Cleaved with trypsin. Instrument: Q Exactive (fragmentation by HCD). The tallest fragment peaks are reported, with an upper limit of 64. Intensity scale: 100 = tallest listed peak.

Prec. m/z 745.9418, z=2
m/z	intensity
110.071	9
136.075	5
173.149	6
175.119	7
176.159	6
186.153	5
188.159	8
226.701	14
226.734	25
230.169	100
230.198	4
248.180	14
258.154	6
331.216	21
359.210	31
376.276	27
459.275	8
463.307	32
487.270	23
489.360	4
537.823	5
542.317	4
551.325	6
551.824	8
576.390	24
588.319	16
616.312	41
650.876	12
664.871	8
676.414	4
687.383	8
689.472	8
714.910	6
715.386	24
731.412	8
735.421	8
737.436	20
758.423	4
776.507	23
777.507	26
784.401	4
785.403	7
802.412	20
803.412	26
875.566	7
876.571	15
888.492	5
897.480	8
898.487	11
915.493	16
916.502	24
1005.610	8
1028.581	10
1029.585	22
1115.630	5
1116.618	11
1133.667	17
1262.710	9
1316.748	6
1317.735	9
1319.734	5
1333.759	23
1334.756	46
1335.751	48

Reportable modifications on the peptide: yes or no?
Yes, it bears a TMT 6/10/11-plex tag on the N-terminus and a TMT 6/10/11-plex tag on K9.

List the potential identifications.
(+229.16)-EQEVSLLSK(+229.16)
Certainty: very strong, 99%

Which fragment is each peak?
intact tag at 230.169 | b3+ at 616.312 | y2+ at 463.307 | b1+ at 359.210 | y1+ at 376.276 | b4+ at 715.386 | y3+ at 576.390 | y5+ at 776.507 | b2+ at 487.270 | a1+ at 331.216 | b5+ at 802.412 | parent-NH3++ at 737.436 | a3+ at 588.319 | b6+ at 915.493 | b7+ at 1028.581 | y4+ at 689.472 | a2+ at 459.275 | b6-H2O+ at 897.480 | a4+ at 687.383 | y6+ at 875.566 | b5-H2O+ at 784.401

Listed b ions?
b1, b2, b3, b4, b5, b6 and b7.

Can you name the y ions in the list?
y1, y2, y3, y4, y5 and y6.